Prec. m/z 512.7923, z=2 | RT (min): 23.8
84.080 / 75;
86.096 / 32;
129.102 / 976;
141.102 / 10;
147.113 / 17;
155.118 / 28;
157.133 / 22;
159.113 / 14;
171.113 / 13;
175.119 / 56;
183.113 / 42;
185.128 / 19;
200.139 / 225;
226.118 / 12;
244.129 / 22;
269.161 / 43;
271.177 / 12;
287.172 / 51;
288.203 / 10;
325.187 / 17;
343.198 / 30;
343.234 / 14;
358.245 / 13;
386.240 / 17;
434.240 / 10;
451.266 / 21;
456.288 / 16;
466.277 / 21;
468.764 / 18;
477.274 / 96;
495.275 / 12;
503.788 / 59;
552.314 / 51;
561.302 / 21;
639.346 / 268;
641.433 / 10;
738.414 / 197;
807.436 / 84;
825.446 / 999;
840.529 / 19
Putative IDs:
- AKSVSTYLR | 0.99
PTMs: none | Calculated monoisotopic mass: 1023.5713 Da | Error: -1.2 ppm | Cleavages seen: 8 of 8 | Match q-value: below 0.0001 | Neutral mass: 1023.570 Da | Order not shown by the fragments: none
Peaks accounted for: 175.119 is y1; 288.203 is y2; 451.266 is y3; 552.314 is y4; 639.346 is y5; 738.414 is y6; 825.446 is y7; 477.274 is y8++; 200.139 is b2; 287.172 is b3; 386.240 is b4; 271.177 is y2-NH3; 434.240 is y3-NH3; 807.436 is y7-H2O; 468.764 is y8-NH3++; 183.113 is b2-NH3; 269.161 is b3-H2O; 358.245 is a4; 503.788 is parent-H2O++; 84.080 is Imm-K-NH3; 86.096 is Imm-L/I

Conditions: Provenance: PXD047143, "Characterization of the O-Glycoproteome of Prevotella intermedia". The sample was taken from Prevotella intermedia ATCC 25611 = DSM 20706. Sample details: strain: ATCC 25611. The digesting enzyme was trypsin. Measurements were performed with Orbitrap Fusion Lumos as the instrument.